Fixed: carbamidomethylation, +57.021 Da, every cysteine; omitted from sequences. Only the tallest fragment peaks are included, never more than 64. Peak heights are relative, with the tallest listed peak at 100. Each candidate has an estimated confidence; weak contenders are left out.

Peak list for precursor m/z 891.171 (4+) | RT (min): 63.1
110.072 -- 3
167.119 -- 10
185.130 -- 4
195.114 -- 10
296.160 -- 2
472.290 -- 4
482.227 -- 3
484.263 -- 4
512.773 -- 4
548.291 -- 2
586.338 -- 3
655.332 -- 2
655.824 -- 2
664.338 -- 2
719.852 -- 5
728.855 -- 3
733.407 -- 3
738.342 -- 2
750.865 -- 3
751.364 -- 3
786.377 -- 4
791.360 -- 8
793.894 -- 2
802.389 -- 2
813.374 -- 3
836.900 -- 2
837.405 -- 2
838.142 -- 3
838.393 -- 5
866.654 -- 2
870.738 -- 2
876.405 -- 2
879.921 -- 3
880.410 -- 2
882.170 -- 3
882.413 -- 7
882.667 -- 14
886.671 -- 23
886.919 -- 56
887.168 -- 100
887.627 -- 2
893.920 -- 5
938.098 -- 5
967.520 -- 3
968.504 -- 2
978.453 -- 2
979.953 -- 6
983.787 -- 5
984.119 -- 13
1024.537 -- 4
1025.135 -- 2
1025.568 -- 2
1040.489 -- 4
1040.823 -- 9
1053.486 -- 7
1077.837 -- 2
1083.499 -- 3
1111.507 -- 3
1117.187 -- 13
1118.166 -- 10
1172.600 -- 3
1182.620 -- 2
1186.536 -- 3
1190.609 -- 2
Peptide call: [Acetyl]-GLTEGLHGFHVHEFGDNTAGCTSAGPHFNPLSR
Reliability: very strong
Mods: acetylation on the N-terminus
Calculated monoisotopic mass: 3560.6280 Da
Explained intensity: 82%
Bond coverage: 20 of 32
Order taken from the database: G1-L2, G5-L6, G8-V11, G15-D16, G20-T22, P26-H27, P30-R33
Ion assignments: {"Imm-H": 110.07, "a(2)": 185.13, "b(2)-H2O": 195.11, "b(3)-H2O": 296.16, "y(4)": 472.29, "b(5)-H2O": 482.23, "y(8) 2+": 484.26, "y(9) 2+": 512.77, "y(10) 2+": 548.29, "y(5)": 586.34, "b(12)-H2O 2+": 655.33, "b(12) 2+": 664.34, "b(13)-H2O 2+": 719.85, "b(13) 2+": 728.86, "y(6)": 733.41, "y(14) 2+": 750.87, "y(14) 2+ 13C": 751.36, "y(15) 2+": 786.38, "y(22) 3+": 791.36, "b(14) 2+": 802.39, "y(16) 2+": 836.90, "y(16) 2+ 13C": 837.41, "y(31) 4+": 838.14, "y(31) 4+ 13C": 838.39, "parent-H2O 4+": 886.67, "parent-NH3 4+": 886.92, "parent-NH3 4+ 13C": 887.17, "y(17) 2+": 893.92, "y(26) 3+": 938.10, "y(8)": 967.52, "y(19) 2+": 979.95, "y(27) 3+": 983.79, "y(27) 3+ 13C": 984.12, "y(9)": 1024.54, "y(29) 3+": 1040.49, "y(29) 3+ 13C": 1040.82, "y(20) 2+": 1053.49, "y(30) 3+": 1083.50, "y(31) 3+": 1117.19, "b(11)-H2O": 1172.60, "y(11)": 1182.62, "y(22) 2+": 1186.54, "b(11)": 1190.61}

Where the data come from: Source organism: Homo sapiens. Proteolysis: trypsin. Frag. method: HCD.